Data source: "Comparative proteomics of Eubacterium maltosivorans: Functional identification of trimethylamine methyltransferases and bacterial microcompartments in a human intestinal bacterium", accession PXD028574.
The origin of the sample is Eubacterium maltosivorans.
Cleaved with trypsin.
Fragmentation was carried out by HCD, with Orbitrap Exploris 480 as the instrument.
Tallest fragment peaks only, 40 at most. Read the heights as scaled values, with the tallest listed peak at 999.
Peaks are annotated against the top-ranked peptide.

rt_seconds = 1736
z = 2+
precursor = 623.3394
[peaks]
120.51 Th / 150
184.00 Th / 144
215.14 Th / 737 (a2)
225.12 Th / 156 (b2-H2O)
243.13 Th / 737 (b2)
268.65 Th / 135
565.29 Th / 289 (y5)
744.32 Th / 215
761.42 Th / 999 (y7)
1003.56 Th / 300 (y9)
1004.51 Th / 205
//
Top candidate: ELLEPVFVDGK
P(correct): 90%
Modifications: none; Intensity explained: 79%; Cleavages seen: 3 of 10; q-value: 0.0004; Species: Eubacterium maltosivorans; Order not fixed by the main ion series: E1-L2, L3-E4, P5-V6, F7-K11